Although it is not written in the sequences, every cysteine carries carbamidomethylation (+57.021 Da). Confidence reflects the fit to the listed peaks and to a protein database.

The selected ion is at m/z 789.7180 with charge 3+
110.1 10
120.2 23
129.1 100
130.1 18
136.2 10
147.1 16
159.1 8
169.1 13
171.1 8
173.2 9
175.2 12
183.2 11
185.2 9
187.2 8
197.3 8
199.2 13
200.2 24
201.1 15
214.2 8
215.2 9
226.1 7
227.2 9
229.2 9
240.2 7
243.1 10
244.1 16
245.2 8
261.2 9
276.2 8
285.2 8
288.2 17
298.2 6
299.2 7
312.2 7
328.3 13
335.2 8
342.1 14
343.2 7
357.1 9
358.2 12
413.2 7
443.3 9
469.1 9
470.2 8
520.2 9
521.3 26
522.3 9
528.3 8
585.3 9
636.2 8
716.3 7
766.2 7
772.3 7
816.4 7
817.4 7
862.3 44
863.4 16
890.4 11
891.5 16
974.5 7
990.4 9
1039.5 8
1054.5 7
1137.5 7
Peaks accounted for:
- immonium F, 120.2
- y1-H2O, 129.1
- y1, 147.1
- immonium W, 159.1
- b2-NH3, 183.2
- b2, 200.2
- y2-NH3 or y4++, 261.2
- b3, 328.3
- y3, 335.2
- b4, 443.3
- y4, 521.3
- y4 iso1, 522.3
- y5, 636.2
- b7, 816.4
- y7, 862.3
- y7 iso1, 863.4
- y8, 990.4
- y9, 1137.5
Possible identities:
1) AKQDLEMEALTFKPEDWGMK | 99%
Elemental formula: C105H163N25O33S2
Monoisotopic mass: 2366.1287 Da
Error: +1.5 ppm
Share of listed intensity explained: 45%
Bond coverage: 11 of 19
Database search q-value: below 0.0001
Measured neutral mass: 2366.132 Da
Order taken from the database: A1-K2, L5-M7, E8-T11, P14-E15, G18-M19

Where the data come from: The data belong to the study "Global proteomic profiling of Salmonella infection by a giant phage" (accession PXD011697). The material is from Salmonella phage SPN3US. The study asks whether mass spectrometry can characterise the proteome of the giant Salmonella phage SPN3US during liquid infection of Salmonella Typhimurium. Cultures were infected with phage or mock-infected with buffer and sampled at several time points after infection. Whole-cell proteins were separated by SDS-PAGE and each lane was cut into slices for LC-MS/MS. Sample conditions: material: cells; medium: M9CA medium with glucose. The sample was digested using trypsin. The mass spectrometer used for acquisition was Orbitrap Fusion Lumos. Low-resolution MS/MS; allow 0.5 m/z on fragment masses.